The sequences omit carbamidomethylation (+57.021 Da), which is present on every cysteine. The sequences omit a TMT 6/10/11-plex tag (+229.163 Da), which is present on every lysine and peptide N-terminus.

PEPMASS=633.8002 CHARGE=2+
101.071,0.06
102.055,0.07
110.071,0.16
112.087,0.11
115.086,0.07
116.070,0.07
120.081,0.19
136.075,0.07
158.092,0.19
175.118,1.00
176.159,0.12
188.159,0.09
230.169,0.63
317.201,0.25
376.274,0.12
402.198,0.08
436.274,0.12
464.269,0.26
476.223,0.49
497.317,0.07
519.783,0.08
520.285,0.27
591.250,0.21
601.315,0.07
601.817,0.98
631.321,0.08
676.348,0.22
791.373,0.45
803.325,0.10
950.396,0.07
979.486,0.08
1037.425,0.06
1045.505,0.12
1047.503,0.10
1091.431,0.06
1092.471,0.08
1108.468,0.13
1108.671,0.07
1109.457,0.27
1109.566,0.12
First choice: SFPDDWDR
P(correct): 98%
Theoretical neutral mass: 1265.5880 Da; Intensity explained: 56%; Bond coverage: 5 of 7; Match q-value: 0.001; Species: Nematostella vectensis
What each peak is: 175.118 (y1+), 476.223 (y3+), 591.250 (y4+), 803.325 (y6+), 950.396 (y7+), 317.201 (b1+), 464.269 (b2+), 676.348 (b4+), 791.373 (b5+), 1092.471 (b7+), 158.092 (y1-NH3+), 436.274 (a2+), 112.087 (immonium R-NH3), 120.081 (immonium F), 230.169 (tag ion)

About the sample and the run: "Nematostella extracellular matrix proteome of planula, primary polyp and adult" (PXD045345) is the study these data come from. The analysed material came from Nematostella vectensis. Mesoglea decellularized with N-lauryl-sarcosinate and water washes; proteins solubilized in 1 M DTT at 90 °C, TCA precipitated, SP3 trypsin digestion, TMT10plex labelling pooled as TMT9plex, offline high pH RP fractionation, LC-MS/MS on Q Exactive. Sample conditions: material: decellularized mesoglea (extracellular matrix). Proteolytic enzyme: trypsin. Data acquired on Q Exactive.